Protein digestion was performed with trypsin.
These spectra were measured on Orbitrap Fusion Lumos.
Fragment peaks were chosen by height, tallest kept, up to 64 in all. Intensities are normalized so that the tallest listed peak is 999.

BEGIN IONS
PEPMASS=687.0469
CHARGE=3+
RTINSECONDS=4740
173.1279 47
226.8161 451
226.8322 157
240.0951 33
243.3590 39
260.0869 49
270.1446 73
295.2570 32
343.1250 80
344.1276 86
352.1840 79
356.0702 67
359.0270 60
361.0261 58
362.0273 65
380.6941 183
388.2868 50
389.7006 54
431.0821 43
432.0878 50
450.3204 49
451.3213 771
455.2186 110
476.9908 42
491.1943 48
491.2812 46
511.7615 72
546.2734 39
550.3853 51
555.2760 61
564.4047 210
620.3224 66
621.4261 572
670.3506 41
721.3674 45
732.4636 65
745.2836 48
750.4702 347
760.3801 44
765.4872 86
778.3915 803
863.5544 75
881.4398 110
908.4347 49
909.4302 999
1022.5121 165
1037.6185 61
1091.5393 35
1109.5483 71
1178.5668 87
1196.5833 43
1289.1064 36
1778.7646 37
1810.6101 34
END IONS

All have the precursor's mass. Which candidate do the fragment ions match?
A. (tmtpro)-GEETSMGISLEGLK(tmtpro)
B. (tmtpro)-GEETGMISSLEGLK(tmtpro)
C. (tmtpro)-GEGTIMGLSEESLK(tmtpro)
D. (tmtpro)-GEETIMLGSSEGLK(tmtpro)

It is B, (tmtpro)-GEETGMISSLEGLK(tmtpro). Match counts for b and y ions: 10 for A, 14 for B, 3 for C and 7 for D.

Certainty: secure, 99%
Annotated peaks: 451.32: y1, 491.28: b2, 564.40: y2, 620.32: b3, 621.43: y3, 721.37: b4, 732.46: y4-H2O, 750.47: y4, 760.38: b5-H2O, 778.39: b5, 863.55: y5, 881.44: a6, 909.43: b6, 1022.51: b7, 1037.62: y7, 1091.54: b8-H2O, 1109.55: b8, 1178.57: b9-H2O, 1196.58: b9